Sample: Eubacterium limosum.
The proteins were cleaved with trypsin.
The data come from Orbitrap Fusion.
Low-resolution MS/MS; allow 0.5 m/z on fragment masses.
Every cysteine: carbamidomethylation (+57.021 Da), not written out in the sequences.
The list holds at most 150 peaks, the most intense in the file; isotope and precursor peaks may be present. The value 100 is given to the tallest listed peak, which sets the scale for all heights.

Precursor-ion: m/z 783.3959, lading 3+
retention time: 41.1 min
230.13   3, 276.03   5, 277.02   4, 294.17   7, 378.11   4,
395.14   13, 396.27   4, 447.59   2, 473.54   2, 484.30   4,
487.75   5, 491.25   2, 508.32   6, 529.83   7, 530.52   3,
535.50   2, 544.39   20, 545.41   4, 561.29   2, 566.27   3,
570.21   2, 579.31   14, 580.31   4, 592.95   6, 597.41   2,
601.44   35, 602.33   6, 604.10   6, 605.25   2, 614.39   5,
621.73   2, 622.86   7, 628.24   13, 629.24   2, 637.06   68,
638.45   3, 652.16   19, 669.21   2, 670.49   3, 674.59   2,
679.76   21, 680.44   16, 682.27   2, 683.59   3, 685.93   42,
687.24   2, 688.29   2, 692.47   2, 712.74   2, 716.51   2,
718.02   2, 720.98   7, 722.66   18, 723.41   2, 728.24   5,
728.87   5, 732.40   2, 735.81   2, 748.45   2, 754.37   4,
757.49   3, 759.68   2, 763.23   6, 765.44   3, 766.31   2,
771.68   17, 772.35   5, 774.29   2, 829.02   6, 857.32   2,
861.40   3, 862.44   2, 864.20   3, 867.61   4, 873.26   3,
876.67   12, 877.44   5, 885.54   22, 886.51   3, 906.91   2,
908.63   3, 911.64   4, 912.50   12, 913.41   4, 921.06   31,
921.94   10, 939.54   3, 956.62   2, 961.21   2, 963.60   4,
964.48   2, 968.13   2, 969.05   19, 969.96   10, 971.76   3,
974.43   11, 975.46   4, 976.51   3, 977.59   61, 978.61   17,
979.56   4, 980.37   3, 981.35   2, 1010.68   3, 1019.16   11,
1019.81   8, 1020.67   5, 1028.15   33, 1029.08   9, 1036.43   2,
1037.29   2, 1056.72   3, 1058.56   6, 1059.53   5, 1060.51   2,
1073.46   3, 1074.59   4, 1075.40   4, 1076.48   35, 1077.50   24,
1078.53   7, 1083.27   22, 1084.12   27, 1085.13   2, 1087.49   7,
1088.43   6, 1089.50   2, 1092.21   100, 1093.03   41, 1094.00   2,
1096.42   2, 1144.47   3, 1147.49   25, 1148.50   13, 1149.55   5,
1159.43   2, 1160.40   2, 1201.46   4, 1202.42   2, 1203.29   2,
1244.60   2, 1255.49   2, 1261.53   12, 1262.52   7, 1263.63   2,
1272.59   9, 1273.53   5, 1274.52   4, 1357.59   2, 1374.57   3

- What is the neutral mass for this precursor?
  2347.166 Da; that is (m/z − 1.00728) times 3.

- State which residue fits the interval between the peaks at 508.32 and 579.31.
  For a gap of 70.99, the match is alanine (A), with residue mass 71.04.

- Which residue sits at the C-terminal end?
  Phenylalanine, symbol F.

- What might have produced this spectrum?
  LDDEMKELLNAPADTIALTQF, probability 0.99

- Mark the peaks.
  294.17 y2; 395.14 y3; 508.32 y4; 579.31 y5; 692.47 y6; 1076.48 y10; 1147.49 y11; 1261.53 y12; 1374.57 y13; 604.10 b5; 732.40 b6; 861.40 b7; 974.43 b8; 1087.49 b9; 544.39 b9++; 1201.46 b10; 601.44 b10++; 1272.59 b11; 637.06 b11++; 885.54 b16++; 921.06 b17++; 977.59 b18++; 1028.15 b19++; 1092.21 b20++; 876.67 b16-H2O++; 1019.16 b19-H2O++; 1083.27 b20-H2O++; 628.24 b11-NH3++ or b11-H2O++; 396.27 y3 iso1; 580.31 y5 iso1; 605.25 b5 iso1; 862.44 b7 iso1; 975.46 b8 iso1; 1077.50 y10 iso1; 1088.43 b9 iso1; 1148.50 y11 iso1; 1202.42 b10 iso1; 1262.52 y12 iso1; 1273.53 b11 iso1

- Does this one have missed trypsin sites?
  It contains 1, located after K6.